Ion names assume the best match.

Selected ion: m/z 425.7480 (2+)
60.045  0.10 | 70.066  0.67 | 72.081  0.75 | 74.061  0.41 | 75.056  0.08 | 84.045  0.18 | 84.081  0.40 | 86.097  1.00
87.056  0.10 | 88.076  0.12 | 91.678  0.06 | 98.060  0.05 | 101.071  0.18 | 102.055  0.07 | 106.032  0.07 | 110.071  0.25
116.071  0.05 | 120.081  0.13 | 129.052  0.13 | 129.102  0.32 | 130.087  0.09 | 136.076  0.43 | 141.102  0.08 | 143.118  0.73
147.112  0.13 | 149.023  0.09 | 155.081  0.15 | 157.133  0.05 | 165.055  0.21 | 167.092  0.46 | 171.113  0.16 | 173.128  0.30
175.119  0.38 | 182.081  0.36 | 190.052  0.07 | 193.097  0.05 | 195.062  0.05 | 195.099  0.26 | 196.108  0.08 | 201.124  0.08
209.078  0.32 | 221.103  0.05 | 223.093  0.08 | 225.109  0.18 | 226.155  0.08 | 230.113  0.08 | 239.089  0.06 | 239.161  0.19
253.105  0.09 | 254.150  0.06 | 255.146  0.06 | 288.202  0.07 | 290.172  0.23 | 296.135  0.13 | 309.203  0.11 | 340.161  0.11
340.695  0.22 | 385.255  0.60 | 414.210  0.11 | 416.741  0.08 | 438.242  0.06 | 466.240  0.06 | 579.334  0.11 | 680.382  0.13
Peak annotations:
ion	m/z
immonium L/I	86.097
a2	143.118
immonium P	70.066
y3	385.255
immonium T	74.061
y1	175.119
immonium H	110.071
y4++	290.172
y5++	340.695
b2	171.113
y5	680.382
y4	579.334
precursor-H2O++	416.741
y2	288.202
b3-H2O	254.150
b4	466.240
a4	438.242
Proposed sequence: GLTH[Carbamidomethyl]PIR, probability 0.90
Mods: carbamidomethylation on H4
Precursor mass error: -0.7 ppm
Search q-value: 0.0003
Precursor neutral mass: 849.481 Da
Order not fixed by the main ion series: G1-L2

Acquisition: Sample details: material: liver. Protein digestion was performed with trypsin. The spectra were recorded with HCD fragmentation.